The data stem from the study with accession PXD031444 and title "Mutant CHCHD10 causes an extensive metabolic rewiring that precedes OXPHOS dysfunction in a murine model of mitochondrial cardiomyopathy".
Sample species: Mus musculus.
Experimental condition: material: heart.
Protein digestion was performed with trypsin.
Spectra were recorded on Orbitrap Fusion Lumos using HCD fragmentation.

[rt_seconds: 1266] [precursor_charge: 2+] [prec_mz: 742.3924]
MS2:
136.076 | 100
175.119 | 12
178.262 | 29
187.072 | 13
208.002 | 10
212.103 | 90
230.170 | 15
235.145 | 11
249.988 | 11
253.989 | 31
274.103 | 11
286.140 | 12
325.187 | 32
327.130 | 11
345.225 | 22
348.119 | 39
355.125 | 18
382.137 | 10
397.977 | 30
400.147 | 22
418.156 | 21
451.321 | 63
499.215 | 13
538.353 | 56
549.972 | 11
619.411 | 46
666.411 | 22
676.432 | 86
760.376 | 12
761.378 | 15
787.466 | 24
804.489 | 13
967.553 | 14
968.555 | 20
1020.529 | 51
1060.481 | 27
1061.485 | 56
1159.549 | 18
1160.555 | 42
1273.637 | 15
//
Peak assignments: 451.321 y1 +K(+304.21) | 619.411 y3 +PA | 676.432 y4 +G | 804.489 y5 +Q | 967.553 y6 +Y | 418.156 b5 | 787.466 y5-NH3 | 400.147 b5-H2O | 499.215 b6-H2O | 274.103 int(SGE) | 286.140 int(GEV) | 136.076 immonium Y
Shortlist:
* SGSGEVYQGPAK(+304.21) - confident
Mods: a TMTpro tag on K12 | Matched intensity: 37% | Bonds covered: 6 of 11 | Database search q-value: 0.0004 | Source protein: Peroxisomal multifunctional enzyme type 2 (Hsd17b4, P51660) | Position in protein: 669-680 | Neutral mass: 1482.770 Da